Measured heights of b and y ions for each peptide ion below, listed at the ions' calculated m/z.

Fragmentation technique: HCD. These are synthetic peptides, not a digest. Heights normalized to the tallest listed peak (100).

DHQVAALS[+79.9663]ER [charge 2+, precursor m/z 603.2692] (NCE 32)
175.119 14 y1
253.093 100 b2
304.162 11 y2
381.152 53 b3
471.160 3 y3
480.220 19 b4
551.257 9 b5
622.294 5 b6
726.318 4 y6

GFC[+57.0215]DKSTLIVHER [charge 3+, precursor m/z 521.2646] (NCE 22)
175.119 6 y1
205.097 13 b2
221.114 13 y3++
270.648 35 y4++
304.162 12 y2
327.190 29 y5++
365.128 5 b3
383.732 7 y6++
398.668 2 b7++
441.220 76 y3
455.210 18 b8++
477.772 9 y8++
480.155 2 b4
511.752 31 b9++
540.289 93 y4
541.819 14 y9++
561.287 6 b10++
599.333 27 y10++
608.250 2 b5
629.816 13 b11++
653.373 42 y5
679.348 100 y11++
694.337 8 b12++
766.457 5 y6
796.329 17 b7
909.413 58 b8
1022.498 27 b9
1121.566 4 b10

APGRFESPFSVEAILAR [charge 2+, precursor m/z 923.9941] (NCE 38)
169.097 15 b2
175.119 100 y1
226.119 7 b3
246.156 16 y2
359.240 15 y3
382.220 29 b4
421.711 6 b8++
472.324 8 y4
495.246 11 b9++
529.288 3 b5
538.762 20 b10++
543.361 48 y5
588.296 10 b11++
652.817 24 b12++
658.331 28 b6
672.404 14 y6
688.336 11 b13++
745.363 18 b7
771.472 9 y7
811.438 6 y14++
839.949 4 y15++
858.504 18 y8
888.476 6 y16++
989.484 12 b9
1005.573 9 y9
1076.516 16 b10
1102.625 67 y10
1175.584 9 b11
1189.658 48 y11
1304.627 25 b12
1318.700 21 y12
1375.664 19 b13
1465.769 25 y13
1488.748 5 b14
1601.832 4 b15
1672.869 5 b16

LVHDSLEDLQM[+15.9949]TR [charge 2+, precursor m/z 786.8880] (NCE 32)
175.119 16 y1
213.160 18 b2
276.167 6 y2
350.219 39 b3
423.202 5 y3
465.246 16 b4
551.261 7 y4
552.278 10 b5
649.308 40 b11++
664.345 17 y5
665.362 7 b6
680.812 100 y11++
730.346 8 y12++
779.372 13 y6
794.404 6 b7
908.414 19 y7
909.431 12 b8
1021.498 10 y8
1022.515 8 b9
1108.530 33 y9
1150.574 2 b10
1223.557 37 y10
1297.609 4 b11
1360.616 22 y11

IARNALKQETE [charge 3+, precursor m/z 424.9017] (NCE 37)
148.060 100 y1
185.128 14 b2
249.108 20 y2
341.230 16 b3
448.277 19 b8++
455.272 28 b4
512.799 10 b9++
526.310 74 b5
639.394 57 b6
767.489 25 b7
895.547 4 b8

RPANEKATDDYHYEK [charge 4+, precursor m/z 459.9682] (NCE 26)
147.113 15 y1
276.155 11 y2
288.642 16 y4++
348.693 15 b6++
357.486 4 y8+++
370.174 100 y5++
384.212 17 b7++
427.688 18 y6++
434.735 7 b8++
439.219 32 y3
485.201 23 y7++
492.249 12 b9++
535.725 100 y8++
549.762 62 b10++
564.253 13 b14+++
571.243 62 y9++
576.278 22 y4
631.294 8 b11++
696.379 5 b6
739.341 6 y5
767.416 4 b7
854.368 9 y6
969.395 11 y7
1070.443 5 y8

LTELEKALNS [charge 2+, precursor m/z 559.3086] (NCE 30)
106.050 27 y1
215.139 100 b2
220.093 39 y2
333.177 5 y3
344.182 34 b3
452.243 3 y8++
457.266 7 b4
502.767 6 y9++
532.309 28 y5
586.308 5 b5
661.352 56 y6
714.403 6 b6
774.436 67 y7
785.440 28 b7
898.524 19 b8
903.478 98 y8
1004.526 32 y9

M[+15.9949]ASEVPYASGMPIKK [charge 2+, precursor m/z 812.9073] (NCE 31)
147.113 3 y1
219.080 26 b2
275.208 4 y2
306.112 6 b3
435.154 25 b4
485.345 21 y4
534.223 12 b5
546.299 6 y10++
595.834 2 y11++
616.385 2 y5
673.407 4 y6
760.439 7 y7
831.476 6 y8
994.539 4 y9
1091.592 100 y10
1190.660 10 y11
1319.703 6 y12
1406.735 6 y13

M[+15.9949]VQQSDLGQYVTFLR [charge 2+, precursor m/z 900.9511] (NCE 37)
175.119 45 y1
247.111 48 b2
288.203 18 y2
375.170 54 b3
435.271 25 y3
503.228 5 b4
536.319 51 y4
590.260 2 b5
635.388 29 y5
705.287 3 b6
798.451 40 y6
926.509 16 y7
983.531 100 y8
1096.615 83 y9
1211.642 40 y10
1298.674 74 y11
1426.733 41 y12
1554.791 17 y13
1653.859 1 y14